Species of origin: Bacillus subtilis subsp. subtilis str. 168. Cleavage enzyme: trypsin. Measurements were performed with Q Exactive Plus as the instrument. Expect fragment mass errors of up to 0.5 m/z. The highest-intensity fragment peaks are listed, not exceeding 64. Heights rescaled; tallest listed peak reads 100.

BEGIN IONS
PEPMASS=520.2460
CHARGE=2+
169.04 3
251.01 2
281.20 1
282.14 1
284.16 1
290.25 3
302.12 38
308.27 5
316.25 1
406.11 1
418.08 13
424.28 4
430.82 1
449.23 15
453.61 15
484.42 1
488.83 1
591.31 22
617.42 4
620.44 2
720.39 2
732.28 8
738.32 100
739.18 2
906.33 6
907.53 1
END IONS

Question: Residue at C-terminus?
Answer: That is aspartate (D).

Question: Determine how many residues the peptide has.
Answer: 10 residues long.

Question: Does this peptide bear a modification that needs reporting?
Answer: Modifications to report: none.

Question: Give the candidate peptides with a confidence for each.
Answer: HGLPGEFPAD (secure)

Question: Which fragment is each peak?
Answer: 290.25 = b3-H2O, 302.12 = y3, 308.27 = b3, 418.08 = b8++, 449.23 = y4, 453.61 = b9++, 591.31 = b6, 617.42 = y6-H2O, 732.28 = y7, 738.32 = b7, 739.18 = b7 13C, 906.33 = b9